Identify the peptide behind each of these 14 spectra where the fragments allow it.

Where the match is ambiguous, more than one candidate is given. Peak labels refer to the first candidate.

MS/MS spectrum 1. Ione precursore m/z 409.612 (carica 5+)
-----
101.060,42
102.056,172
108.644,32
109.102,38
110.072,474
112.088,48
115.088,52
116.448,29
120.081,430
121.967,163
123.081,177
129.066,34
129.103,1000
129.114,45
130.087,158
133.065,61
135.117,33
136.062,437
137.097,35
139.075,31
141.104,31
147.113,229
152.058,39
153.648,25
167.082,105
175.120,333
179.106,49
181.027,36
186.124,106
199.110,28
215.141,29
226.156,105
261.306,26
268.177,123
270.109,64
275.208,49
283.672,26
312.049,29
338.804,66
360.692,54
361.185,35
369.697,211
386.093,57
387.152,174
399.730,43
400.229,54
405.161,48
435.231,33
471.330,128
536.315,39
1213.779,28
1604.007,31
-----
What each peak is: none made
Possible peptides: none found

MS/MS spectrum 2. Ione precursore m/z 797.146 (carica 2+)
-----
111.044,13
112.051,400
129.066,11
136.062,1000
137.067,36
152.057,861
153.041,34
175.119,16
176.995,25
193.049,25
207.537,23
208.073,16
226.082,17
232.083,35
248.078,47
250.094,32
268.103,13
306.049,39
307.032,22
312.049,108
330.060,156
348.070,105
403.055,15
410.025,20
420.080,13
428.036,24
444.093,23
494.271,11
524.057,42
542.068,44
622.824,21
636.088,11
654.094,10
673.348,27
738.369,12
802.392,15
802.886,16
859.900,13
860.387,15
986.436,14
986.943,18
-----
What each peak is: none made
Possible peptides: none found

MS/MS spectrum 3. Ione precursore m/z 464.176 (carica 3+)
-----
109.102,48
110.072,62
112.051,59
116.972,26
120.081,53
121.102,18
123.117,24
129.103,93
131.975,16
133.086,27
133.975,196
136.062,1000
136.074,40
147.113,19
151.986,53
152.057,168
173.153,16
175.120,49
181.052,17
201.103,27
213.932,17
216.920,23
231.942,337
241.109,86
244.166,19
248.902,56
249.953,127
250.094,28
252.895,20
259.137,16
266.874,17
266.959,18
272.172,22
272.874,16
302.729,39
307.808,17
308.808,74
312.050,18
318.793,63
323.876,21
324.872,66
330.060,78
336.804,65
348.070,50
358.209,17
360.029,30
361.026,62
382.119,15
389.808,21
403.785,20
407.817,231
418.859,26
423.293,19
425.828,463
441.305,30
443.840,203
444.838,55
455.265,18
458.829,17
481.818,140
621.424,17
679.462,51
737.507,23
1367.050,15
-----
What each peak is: none made
Possible peptides: unidentified

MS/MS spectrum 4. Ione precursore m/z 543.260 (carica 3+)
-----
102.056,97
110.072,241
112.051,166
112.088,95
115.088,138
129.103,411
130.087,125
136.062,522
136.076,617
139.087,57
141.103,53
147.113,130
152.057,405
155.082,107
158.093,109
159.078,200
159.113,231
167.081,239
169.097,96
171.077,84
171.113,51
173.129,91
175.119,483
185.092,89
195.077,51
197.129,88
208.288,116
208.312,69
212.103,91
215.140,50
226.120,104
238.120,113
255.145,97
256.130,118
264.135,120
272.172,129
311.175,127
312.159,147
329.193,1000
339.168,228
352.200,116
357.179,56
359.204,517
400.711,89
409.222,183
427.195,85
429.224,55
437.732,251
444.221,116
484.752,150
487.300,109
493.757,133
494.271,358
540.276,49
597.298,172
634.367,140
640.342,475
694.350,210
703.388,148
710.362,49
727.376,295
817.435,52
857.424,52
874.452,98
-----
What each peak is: 110.07 (immonium H), 112.09 (immonium R-NH3), 129.10 (y1-H2O), 130.09 (y1-NH3), 147.11 (y1), 171.11 (b2), 339.17 (y5++), 427.20 (y3), 540.28 (y4)
Possible peptides:
- VAMTRGSM[+15.9949]THLT[+79.9663]VK [long shot]
- VAM[+15.9949]TRGSMTHLT[+79.9663]VK [long shot]

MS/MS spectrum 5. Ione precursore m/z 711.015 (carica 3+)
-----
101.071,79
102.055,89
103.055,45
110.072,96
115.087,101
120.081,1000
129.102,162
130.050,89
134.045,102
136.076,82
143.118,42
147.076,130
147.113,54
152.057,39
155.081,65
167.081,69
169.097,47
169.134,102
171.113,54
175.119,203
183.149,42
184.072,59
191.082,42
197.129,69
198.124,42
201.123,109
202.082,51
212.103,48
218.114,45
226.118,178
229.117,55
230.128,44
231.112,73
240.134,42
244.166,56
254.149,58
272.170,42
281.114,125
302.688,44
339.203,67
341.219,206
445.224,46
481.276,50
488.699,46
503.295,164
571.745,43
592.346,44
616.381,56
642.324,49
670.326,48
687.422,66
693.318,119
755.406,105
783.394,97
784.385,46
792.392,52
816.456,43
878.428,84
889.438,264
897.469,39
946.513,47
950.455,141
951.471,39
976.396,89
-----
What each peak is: none made
Possible peptides: unidentified

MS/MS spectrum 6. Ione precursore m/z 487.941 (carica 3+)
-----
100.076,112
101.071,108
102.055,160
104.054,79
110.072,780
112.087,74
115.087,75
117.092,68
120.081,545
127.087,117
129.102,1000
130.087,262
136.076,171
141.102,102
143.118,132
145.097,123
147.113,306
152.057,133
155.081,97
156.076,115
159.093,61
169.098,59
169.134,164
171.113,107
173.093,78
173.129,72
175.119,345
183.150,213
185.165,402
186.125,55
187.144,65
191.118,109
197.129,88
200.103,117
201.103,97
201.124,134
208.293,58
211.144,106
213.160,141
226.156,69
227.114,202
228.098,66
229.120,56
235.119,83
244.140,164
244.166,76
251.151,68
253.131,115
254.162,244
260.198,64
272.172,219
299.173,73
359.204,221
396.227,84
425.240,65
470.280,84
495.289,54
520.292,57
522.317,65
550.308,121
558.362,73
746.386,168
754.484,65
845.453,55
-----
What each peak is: none made
Possible peptides: not identified

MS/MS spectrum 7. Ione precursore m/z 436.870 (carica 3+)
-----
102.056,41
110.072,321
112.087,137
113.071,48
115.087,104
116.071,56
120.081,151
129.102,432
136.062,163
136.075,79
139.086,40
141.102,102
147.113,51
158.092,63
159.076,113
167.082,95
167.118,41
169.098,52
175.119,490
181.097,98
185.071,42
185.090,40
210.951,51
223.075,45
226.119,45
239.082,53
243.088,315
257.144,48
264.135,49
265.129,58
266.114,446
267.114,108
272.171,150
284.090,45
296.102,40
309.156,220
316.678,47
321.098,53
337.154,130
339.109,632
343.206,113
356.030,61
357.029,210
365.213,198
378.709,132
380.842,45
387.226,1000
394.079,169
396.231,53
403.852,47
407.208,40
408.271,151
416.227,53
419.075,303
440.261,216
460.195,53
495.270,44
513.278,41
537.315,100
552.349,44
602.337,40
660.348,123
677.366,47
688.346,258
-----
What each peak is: 102.06 (immonium E), 112.09 (immonium R-NH3), 158.09 (y1-NH3), 175.12 (y1), 257.14 (y5++), 272.17 (y2), 416.23 (y4), 495.27 (y5-H2O), 513.28 (y5)
Possible peptides:
- AKESGGS[+79.9663]VPGSPR [likely]
- AKES[+79.9663]GGSVPGSPR [long shot]

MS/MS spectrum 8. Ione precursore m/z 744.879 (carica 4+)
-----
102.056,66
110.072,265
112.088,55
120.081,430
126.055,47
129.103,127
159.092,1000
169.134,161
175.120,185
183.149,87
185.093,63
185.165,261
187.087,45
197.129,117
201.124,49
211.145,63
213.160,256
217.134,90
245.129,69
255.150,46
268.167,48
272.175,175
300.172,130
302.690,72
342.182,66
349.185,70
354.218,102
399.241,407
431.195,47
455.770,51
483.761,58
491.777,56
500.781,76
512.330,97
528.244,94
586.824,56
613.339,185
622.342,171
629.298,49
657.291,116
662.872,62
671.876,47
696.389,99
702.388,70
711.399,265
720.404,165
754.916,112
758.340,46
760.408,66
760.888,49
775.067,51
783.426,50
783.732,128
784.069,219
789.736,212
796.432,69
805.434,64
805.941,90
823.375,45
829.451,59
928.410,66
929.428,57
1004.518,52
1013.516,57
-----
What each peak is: 102.06 (immonium E), 112.09 (immonium R-NH3), 120.08 (immonium F), 159.09 (immonium W), 169.13 (int(PV-CO)), 175.12 (y1), 183.15 (int(LP-CO)), 185.09 (int(PS)), 185.17 (a2), 197.13 (int(PV)), 211.15 (int(LP)), 213.16 (b2), 217.13 (int(PF-CO)), 245.13 (int(PF)), 268.17 (int(PVA)), 272.18 (int(LW-CO)), 300.17 (int(LW)), 342.18 (int(PPF)), 349.19 (y3), 399.24 (b3), 431.20 (int(PFGE)), 491.78 (y9-H2O++), 500.78 (y9++), 512.33 (b4), 528.24 (int(PPFGE)), 586.82 (y11++), 613.34 (y12-H2O++), 622.34 (y12++), 657.29 (int(PPFGEE)), 662.87 (y13-H2O++), 671.88 (y13++), 711.40 (y14-H2O++), 720.40 (y14++), 754.92 (y15-H3PO4++), 805.43 (y16-H3PO4++), 805.94 (y16-H3PO4++ isotope), 1013.52 (y20-H3PO4++)
Possible peptides:
- VLWLPPFGEETTS[+79.9663]PVAATPIRPSTSSR [very likely]

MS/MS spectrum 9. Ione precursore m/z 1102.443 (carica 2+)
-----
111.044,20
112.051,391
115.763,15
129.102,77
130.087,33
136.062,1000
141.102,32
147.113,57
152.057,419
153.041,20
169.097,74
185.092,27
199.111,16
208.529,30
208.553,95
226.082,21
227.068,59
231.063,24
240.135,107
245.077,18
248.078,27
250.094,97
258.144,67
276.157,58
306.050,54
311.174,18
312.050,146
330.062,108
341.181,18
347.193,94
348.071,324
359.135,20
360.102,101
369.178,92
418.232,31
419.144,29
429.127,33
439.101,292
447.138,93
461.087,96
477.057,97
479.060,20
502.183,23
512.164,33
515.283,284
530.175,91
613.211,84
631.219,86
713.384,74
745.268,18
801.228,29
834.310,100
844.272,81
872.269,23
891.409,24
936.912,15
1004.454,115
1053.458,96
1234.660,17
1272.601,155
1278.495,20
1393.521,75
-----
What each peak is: 129.10 (y1-H2O), 130.09 (y1-NH3), 147.11 (y1), 258.14 (y2-H2O), 276.16 (y2), 347.19 (y3), 418.23 (y4), 515.28 (y5), 713.38 (y7), 801.23 (b7), 844.27 (a8), 872.27 (b8), 1004.45 (y10-H2O), 1053.46 (precursor-H3PO4++), 1393.52 (b15-H3PO4)
Possible peptides:
- S[+79.9663]DDSTTNAPAAAAAS[+79.9663]PTPAAEK [toss-up]
- SDDS[+79.9663]TTNAPAAAAAS[+79.9663]PTPAAEK [long shot]
- SDDST[+79.9663]TNAPAAAAAS[+79.9663]PTPAAEK [long shot]

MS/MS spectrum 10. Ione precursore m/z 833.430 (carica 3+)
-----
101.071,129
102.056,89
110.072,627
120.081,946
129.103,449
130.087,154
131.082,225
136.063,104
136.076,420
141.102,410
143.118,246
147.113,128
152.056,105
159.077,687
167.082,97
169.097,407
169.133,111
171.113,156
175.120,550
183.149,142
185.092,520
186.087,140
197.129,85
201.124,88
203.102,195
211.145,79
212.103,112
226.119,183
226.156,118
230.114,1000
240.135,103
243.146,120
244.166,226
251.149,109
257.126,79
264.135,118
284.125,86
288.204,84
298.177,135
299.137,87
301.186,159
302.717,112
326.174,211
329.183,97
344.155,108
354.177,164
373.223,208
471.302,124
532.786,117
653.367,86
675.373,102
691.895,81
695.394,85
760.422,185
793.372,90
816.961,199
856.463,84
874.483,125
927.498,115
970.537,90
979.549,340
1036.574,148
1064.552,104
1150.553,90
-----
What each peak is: 110.07 (immonium H), 131.08 (a2), 159.08 (b2), 175.12 (y1), 212.10 (b3-H2O), 230.11 (b3), 301.19 (a4), 326.17 (int(PLD)), 329.18 (b4), 373.22 (y3), 653.37 (b7), 691.90 (y13-H3PO4++), 695.39 (y6-H3PO4), 760.42 (y14-H3PO4++), 793.37 (y6), 816.96 (y15-H3PO4++), 874.48 (y16-H3PO4++), 979.55 (y18-H3PO4++), 1036.57 (y19-H3PO4++)
Possible peptides:
- SAAVNPLDLHTLTTTGIPRS[+79.9663]PTR [very likely]

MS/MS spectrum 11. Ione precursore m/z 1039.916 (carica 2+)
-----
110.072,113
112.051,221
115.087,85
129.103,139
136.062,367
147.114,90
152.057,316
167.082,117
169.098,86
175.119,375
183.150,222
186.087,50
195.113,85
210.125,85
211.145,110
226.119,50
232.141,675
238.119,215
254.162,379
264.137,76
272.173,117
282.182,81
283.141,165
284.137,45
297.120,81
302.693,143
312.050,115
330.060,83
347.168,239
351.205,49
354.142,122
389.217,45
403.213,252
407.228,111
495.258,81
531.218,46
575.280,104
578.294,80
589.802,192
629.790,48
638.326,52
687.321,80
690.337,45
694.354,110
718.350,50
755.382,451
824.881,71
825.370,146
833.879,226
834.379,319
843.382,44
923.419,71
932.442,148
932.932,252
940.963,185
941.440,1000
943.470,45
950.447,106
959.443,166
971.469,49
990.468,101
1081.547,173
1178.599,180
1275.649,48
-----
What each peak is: 175.12 (y1), 254.16 (b2), 389.22 (y3), 575.28 (y5)
Possible peptides:
- RPS[+79.9663]AMSTS[+79.9663]TGPGVDADVDR [long shot]
- RPSAMS[+79.9663]TS[+79.9663]TGPGVDADVDR [long shot]
- RPS[+79.9663]AMSTST[+79.9663]GPGVDADVDR [long shot]
- RPS[+79.9663]AMS[+79.9663]TSTGPGVDADVDR [long shot]

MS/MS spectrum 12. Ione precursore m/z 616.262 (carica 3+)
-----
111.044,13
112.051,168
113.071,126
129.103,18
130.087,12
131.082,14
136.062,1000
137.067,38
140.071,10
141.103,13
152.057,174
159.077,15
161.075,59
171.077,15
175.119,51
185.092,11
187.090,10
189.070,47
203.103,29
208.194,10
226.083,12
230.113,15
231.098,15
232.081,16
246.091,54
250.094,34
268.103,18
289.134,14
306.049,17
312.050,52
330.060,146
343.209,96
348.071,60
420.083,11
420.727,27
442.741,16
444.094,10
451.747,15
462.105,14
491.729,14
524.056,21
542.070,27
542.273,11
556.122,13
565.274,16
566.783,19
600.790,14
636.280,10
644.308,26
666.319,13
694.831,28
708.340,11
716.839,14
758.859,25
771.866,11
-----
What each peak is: 161.08 (a2), 175.12 (y1), 189.07 (b2), 246.09 (b3), 343.21 (y3), 442.74 (y9-H3PO4++), 491.73 (y9++), 636.28 (y12++), 666.32 (y14-H3PO4++), 716.84 (y15-H3PO4++)
Possible peptides:
- GMGATSASSDGSGRTT[+79.9663]PAR [toss-up]
- GMGATSASSDGS[+79.9663]GRTTPAR [long shot]
- GMGATSASSDGSGRT[+79.9663]TPAR [long shot]

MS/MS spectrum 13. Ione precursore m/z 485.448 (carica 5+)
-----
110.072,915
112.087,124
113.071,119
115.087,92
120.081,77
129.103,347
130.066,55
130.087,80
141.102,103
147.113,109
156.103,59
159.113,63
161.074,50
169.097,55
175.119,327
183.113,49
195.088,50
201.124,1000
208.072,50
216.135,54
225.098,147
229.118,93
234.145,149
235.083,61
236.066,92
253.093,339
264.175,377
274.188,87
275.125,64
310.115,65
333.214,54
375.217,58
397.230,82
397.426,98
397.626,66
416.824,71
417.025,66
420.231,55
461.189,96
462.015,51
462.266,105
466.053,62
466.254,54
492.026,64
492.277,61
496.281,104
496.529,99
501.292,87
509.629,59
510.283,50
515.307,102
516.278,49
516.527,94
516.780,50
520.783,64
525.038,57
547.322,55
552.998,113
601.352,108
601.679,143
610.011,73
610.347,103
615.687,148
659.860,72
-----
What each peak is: 110.07 (immonium H), 112.09 (immonium R-NH3), 175.12 (y1), 201.12 (a2), 229.12 (b2), 264.18 (y4++), 310.12 (int(DHG)), 416.82 (y18^5), 417.03 (y18^5 isotope), 601.35 (y11-H3PO4++)
Possible peptides:
- DIDHGMISVRPPSRPAS[+79.9663]PVRR [toss-up]
- DIDHGMISVRPPS[+79.9663]RPASPVRR [long shot]
- DIDHGMIS[+79.9663]VRPPSRPASPVRR [long shot]

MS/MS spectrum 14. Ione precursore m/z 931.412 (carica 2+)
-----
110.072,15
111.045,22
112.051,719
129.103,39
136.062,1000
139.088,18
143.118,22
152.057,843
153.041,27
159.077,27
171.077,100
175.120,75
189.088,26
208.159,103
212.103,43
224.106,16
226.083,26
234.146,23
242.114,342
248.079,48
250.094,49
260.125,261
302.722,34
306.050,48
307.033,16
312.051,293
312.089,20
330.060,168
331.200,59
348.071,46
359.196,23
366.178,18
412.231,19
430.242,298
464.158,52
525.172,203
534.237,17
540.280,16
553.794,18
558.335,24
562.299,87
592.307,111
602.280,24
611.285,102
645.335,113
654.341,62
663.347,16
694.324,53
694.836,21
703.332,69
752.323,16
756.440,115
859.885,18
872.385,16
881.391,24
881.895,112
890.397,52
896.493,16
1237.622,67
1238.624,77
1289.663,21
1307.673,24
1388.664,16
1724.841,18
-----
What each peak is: 171.08 (b2-H2O), 175.12 (y1), 189.09 (b2), 242.11 (b3-H2O), 260.13 (b3), 331.20 (a4), 359.20 (b4), 412.23 (y4-H2O), 430.24 (y4), 558.34 (y5), 611.29 (y12-H3PO4++), 703.33 (y14-H3PO4++), 752.32 (y14++), 756.44 (y7), 872.39 (y17-NH3++), 896.49 (y9-H3PO4)
Possible peptides:
- TSAVPSS[+79.9663]TGAS[+79.9663]PTKPSAR [toss-up]
- TSAVPSST[+79.9663]GAS[+79.9663]PTKPSAR [long shot]
- TSAVPS[+79.9663]STGAS[+79.9663]PTKPSAR [long shot]

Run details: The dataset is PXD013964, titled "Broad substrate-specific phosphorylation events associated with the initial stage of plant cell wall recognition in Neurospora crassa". Organism of origin: Neurospora crassa. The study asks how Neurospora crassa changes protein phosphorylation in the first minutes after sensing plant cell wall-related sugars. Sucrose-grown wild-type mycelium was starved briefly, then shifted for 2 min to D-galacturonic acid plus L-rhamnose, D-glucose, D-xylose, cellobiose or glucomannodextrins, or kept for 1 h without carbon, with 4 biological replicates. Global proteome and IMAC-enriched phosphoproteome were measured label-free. Enzymatic digestion was performed using trypsin. The measurements were made on Q Exactive.